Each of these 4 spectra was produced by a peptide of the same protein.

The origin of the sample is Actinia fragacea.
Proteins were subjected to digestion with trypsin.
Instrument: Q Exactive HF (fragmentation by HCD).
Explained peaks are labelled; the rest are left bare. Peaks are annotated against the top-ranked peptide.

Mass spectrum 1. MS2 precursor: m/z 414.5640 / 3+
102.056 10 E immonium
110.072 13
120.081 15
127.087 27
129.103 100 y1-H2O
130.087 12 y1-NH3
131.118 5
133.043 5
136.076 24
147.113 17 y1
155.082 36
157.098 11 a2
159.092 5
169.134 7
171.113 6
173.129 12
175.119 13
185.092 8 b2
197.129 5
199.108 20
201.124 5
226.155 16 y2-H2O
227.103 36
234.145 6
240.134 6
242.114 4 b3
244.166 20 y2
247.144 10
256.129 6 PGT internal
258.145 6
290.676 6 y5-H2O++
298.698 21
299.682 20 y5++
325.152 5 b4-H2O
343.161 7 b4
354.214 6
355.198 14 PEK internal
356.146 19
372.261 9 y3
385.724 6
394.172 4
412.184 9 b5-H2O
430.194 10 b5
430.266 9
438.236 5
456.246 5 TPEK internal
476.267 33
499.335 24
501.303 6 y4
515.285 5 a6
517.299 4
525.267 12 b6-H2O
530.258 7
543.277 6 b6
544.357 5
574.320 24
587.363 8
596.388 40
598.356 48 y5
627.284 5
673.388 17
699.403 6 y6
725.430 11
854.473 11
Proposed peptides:
- SPGTSITPEKPK (firm)

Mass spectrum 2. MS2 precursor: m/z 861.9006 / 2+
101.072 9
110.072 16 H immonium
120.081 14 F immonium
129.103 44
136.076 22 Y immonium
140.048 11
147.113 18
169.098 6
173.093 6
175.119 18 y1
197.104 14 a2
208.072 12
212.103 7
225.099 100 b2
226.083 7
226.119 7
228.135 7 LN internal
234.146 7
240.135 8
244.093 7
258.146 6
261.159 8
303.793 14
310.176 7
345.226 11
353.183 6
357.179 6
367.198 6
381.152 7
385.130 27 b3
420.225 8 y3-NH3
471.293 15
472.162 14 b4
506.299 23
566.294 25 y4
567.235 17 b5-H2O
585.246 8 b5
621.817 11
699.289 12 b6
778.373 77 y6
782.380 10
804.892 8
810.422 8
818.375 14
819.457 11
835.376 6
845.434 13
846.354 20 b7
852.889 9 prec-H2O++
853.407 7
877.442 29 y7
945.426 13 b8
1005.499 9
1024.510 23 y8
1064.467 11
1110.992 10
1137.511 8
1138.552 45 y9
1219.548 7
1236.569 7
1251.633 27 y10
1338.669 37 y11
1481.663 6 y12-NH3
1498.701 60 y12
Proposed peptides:
- SHC[Carbamidomethyl]SLNFVPDEVYR (firm)

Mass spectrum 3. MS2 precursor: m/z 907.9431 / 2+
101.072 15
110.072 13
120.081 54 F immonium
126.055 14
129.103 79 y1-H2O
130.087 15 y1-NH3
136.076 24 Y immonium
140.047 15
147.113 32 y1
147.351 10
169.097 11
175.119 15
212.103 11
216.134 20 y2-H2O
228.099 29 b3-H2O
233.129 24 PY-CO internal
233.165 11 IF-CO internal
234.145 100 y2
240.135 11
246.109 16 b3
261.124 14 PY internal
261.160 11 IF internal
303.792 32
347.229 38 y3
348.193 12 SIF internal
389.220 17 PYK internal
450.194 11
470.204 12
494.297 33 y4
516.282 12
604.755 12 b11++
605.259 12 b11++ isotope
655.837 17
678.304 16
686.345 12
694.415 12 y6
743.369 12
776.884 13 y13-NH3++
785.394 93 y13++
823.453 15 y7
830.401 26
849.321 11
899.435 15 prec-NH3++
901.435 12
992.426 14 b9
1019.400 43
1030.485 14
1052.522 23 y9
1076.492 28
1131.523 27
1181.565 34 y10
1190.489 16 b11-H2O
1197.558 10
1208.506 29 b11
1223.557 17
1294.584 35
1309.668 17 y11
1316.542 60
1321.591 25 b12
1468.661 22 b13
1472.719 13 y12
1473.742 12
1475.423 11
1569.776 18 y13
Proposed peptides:
- GSTPYKENDESIFISK (firm)

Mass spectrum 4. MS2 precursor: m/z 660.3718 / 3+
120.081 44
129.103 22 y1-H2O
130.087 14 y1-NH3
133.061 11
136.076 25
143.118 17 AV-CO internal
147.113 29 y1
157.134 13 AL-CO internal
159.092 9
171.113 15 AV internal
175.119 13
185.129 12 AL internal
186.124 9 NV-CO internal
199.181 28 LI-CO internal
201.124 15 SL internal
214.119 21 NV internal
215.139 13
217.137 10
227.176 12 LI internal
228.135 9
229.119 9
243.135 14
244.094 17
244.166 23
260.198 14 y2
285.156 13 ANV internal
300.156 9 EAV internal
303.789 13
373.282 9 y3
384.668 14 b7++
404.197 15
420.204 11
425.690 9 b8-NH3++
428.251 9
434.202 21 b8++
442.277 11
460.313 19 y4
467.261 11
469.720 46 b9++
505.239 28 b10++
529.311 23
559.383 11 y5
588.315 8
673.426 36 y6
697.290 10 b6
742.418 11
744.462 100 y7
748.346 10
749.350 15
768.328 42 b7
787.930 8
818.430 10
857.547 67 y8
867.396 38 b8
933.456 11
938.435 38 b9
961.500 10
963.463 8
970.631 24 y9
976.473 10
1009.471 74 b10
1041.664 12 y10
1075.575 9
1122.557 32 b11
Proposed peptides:
- NSTHQEAVAALIANVSLIK (firm)

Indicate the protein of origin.
Protein scribble homolog (LOC116293185, A0A6P8HJ82, Actinia tenebrosa).

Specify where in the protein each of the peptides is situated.
SHCSLNFVPDEVYR (20-33), GSTPYKENDESIFISK (696-711), SPGTSITPEKPK (776-787), NSTHQEAVAALIANVSLIK (1053-1071).

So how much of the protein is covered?
Coverage = 61/1408 residues = 4%.